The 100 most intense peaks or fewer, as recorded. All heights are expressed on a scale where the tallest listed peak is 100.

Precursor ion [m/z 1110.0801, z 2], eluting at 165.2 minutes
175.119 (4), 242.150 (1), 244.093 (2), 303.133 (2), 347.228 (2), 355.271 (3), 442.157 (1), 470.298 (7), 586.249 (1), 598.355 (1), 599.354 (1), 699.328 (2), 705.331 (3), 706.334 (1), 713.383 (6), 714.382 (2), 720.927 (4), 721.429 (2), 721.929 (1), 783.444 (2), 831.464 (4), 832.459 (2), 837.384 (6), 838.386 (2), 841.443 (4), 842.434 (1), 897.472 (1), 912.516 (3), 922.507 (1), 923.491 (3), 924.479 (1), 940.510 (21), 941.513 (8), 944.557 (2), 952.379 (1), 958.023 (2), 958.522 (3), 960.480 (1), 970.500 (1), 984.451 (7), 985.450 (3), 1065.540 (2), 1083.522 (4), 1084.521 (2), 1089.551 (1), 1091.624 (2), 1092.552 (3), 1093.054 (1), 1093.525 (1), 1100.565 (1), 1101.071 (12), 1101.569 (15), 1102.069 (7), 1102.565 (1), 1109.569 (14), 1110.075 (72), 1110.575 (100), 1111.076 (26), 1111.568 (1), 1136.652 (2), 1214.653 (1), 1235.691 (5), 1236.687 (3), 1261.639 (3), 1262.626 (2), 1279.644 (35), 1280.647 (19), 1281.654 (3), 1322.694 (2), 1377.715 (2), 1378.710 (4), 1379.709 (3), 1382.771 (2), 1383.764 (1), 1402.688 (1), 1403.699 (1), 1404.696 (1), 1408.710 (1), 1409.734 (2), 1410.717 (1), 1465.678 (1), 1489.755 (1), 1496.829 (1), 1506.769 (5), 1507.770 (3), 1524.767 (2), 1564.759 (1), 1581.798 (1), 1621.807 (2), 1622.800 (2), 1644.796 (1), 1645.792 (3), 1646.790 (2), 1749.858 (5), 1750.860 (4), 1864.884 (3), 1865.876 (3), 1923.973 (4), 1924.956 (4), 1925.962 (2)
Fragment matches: y1 = 175.12; DQ internal = 244.09; b3 = 355.27; b4 = 470.30; b5 = 598.36; y6-H2O = 705.33; y6-H2O isotope = 706.33; b6 = 713.38; b6 isotope = 714.38; y8 = 837.38; y8 isotope = 838.39; b7 = 841.44; a8 = 912.52; b8-H2O = 922.51; b8-NH3 = 923.49; b8 = 940.51; b8 isotope = 941.51; b18-H2O++ = 970.50; y9 = 984.45; y9 isotope = 985.45; y10 = 1083.52; y10 isotope = 1084.52; precursor-H2O++ = 1101.07; precursor-H2O++ isotope = 1101.57; precursor-H2O++ 2nd isotope = 1102.07; precursor-H2O++ 3rd isotope = 1102.57; precursor++ = 1110.08; precursor++ isotope = 1110.58; precursor++ 2nd isotope = 1111.08; b11 = 1235.69; b11 isotope = 1236.69; y12-H2O = 1261.64; y12-NH3 = 1262.63; y12 = 1279.64; y12 isotope = 1280.65; y12 2nd isotope = 1281.65; y13 = 1378.71; y13 isotope = 1379.71; b12 = 1382.77; b12 isotope = 1383.76; y14-NH3 = 1489.76; y14 = 1506.77; y14 isotope = 1507.77; y15 = 1621.81; y15 isotope = 1622.80; y16 = 1749.86; y16 isotope = 1750.86; y17 = 1864.88; y17 isotope = 1865.88
Best match: KLIDQDQVPVVFGGW(ox)TSASR (probable)
Elemental formula: C99H155N27O31
Calculated mass: 2218.1382 Da
Precursor error: +3.3 ppm
Observed mass: 2218.146 Da
Order not fixed by the main ion series: K1-I3, P9-V10, G13-S19

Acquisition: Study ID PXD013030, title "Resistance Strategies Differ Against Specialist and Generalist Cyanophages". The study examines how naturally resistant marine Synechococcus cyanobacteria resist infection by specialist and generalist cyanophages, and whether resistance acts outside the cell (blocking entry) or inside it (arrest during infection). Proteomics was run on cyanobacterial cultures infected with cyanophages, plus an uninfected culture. Recorded for this sample: organism: Synechococcus; treatment: cyanophage infection. Enzyme used for proteolysis: trypsin. The measurements used Q Exactive as the mass spectrometer and HCD for fragmentation.